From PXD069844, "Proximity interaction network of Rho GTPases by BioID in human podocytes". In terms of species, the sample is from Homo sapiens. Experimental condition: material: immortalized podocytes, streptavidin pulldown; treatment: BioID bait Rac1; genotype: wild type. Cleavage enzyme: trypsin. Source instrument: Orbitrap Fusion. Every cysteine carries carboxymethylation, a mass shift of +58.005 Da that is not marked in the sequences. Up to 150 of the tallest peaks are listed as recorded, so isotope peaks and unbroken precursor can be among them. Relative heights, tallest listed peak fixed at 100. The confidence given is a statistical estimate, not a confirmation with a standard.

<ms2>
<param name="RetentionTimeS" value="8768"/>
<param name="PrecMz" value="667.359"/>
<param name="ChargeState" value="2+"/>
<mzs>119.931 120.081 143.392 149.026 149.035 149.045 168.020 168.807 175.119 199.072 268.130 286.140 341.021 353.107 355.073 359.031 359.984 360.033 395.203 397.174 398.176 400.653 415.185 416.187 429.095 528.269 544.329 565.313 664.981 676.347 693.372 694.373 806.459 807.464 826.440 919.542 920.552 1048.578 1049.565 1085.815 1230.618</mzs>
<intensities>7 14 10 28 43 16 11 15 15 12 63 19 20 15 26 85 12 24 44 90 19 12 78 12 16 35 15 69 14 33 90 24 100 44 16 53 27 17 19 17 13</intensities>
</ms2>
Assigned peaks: y1 +R (175.12) | y3 +GY (395.20) | y5 +GL (565.31) | y6 +Q (693.37) | y7 +I (806.46) | y8 +L (919.54) | y9 +E (1048.58) | b3 +(+27.99)-LGS (286.14) | b4 +E (415.19) | b5 +L (528.27) | b8 +IQG (826.44) | y6-NH3 (676.35) | b3-H2O (268.13) | b4-H2O (397.17) | b4-H2O M+1 (398.18) | b4 M+1 (416.19) | y6 M+1 (694.37) | y7 M+1 (807.46) | y8 M+1 (920.55)
Best match: (+27.99)-LGSELIQGLGYR
How sure: fairly confident
Modified residues: formylation on the N-terminus | Elemental formula: C59H96N16O19 | Calculated mass: 1332.7038 Da | Intensity explained: 66% | Bonds covered: 8 of 11 | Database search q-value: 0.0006 | Source protein: Cell surface hyaluronidase CEMIP2 (CEMIP2, Q9UHN6) | Taxon: Homo sapiens | Order not fixed by the main ion series: L1-S3, G10-Y11